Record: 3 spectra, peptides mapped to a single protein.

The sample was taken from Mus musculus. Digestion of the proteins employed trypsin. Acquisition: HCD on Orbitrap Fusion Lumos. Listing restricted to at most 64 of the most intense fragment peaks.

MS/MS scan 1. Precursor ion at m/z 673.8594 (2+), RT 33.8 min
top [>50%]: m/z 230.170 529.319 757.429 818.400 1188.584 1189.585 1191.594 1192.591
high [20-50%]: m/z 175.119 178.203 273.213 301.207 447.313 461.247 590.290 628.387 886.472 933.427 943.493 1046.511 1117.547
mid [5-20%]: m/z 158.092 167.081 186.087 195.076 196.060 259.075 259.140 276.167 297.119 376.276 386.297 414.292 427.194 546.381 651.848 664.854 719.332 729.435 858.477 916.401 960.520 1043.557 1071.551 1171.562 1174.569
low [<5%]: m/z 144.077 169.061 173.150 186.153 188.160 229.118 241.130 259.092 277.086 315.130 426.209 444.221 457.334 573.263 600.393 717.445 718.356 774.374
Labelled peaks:
- y1 +R, 175.119
- y2 +T, 276.167
- y4 +GQ, 461.247
- y5 +Q[Deamidated], 590.290
- y6 +E, 719.332
- y7 +V, 818.400
- y8 +D, 933.427
- y9 +I, 1046.511
- b1 +[TMT6plex]-A, 301.207
- b2 +I, 414.292
- b3 +D, 529.319
- b4 +V, 628.387
- b5 +E, 757.429
- b6 +Q[Deamidated], 886.472
- b7 +G, 943.493
- b8 +Q, 1071.551
- y1-NH3, 158.092
- y2-NH3, 259.140
- y4-NH3, 444.221
- y5-NH3, 573.263
- y8-NH3, 916.401
- a1, 273.213
- a2, 386.297
- a4, 600.393
- a5, 729.435
- a6, 858.477
- a8, 1043.557
- precursor-H2O^2+, 664.854
- int(GQ), 186.087
- int(ID), 229.118
- int(EQ[Deamidated]), 259.092
- int(Q[Deamidated]GQ), 315.130
- intact tag, 230.170
ID: [TMT6plex]-AIDVEQ[Deamidated]GQTR, firm, 99%

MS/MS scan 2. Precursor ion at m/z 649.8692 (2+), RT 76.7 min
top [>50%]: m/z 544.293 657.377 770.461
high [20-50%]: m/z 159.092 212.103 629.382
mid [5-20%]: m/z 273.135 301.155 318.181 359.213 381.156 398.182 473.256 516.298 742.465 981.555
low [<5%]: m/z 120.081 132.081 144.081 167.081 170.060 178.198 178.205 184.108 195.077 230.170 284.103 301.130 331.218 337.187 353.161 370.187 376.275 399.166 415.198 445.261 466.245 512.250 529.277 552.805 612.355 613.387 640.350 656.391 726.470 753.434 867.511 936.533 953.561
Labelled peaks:
- y2 +WL, 318.181
- y4 +PN, 529.277
- b1 +[TMT6plex]-E, 359.213
- b2 +N, 473.256
- b3 +A, 544.293
- b4 +L, 657.377
- b5 +L, 770.461
- b6 +P, 867.511
- b7 +N, 981.555
- y3-NH3, 415.198
- y4-NH3, 512.250
- b4-NH3, 640.350
- b5-NH3, 753.434
- a1, 331.218
- a2, 445.261
- a3, 516.298
- a4, 629.382
- a5, 742.465
- a7, 953.561
- int(PN-CO), 184.108
- int(PN), 212.103
- int(NW-CO), 273.135
- int(NW), 301.130
- int(PNW), 398.182
- imm(W), 159.092
- intact tag, 230.170
ID: [TMT6plex]-ENALLPNWL, firm, 99%

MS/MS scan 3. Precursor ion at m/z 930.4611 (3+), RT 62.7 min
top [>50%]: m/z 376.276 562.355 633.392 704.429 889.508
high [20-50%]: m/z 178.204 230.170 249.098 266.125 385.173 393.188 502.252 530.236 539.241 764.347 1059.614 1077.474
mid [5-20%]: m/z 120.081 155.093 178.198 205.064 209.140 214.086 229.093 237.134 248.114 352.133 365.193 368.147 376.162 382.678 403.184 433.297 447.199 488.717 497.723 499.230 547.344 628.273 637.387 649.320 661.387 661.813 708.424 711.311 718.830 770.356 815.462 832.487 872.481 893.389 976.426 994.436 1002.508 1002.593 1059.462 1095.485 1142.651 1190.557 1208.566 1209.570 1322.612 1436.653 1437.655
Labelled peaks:
- y1 +K[TMT6plex], 376.276
- y2 +W, 562.355
- y3 +A, 633.392
- y4 +A, 704.429
- y5 +Q, 832.487
- y6 +G, 889.508
- y7 +L, 1002.593
- y8 +G, 1059.614
- b2 +HQ, 266.125
- b3 +H, 403.184
- b4 +V, 502.252
- b5 +F, 649.320
- b6 +D, 764.347
- b6^2+, 382.678
- b7 +E, 893.389
- b7^2+, 447.199
- b8 +T, 994.436
- b8^2+, 497.723
- b9 +T, 1095.485
- b10 +L, 1208.566
- b11 +N, 1322.612
- b11^2+, 661.813
- b12 +N, 1436.653
- b12^2+, 718.830
- y5-NH3, 815.462
- y6-NH3, 872.481
- y9-CH4SO, 1142.651
- b2-H2O, 248.114
- b2-NH3, 249.098
- b3-H2O, 385.173
- b8-H2O, 976.426
- b8-H2O^2+, 488.717
- b9-H2O, 1077.474
- b9-H2O^2+, 539.241
- b10-H2O, 1190.557
- int(M[Oxidation]G), 205.064
- int(HV-CO), 209.140
- int(NN), 229.093
- int(HV), 237.134
- int(FM[Oxidation]G), 352.133
- int(QHV), 365.193
- int(NNF), 376.162
- int(HVFD), 499.230
- imm(F), 120.081
- intact tag, 230.170
- b10 13C, 1209.570
- b12 13C, 1437.655
ID: HQHVFDETTLNNFM[Oxidation]GLGQAAWK[TMT6plex], firm, 99%

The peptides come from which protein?
Fumarylacetoacetase (Fah, P35505).

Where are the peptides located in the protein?
HQHVFDETTLNNFMGLGQAAWK (58-79), ENALLPNWL (145-153), AIDVEQGQTR (372-381).

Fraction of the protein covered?
In residues: 41 of 419, or 10%.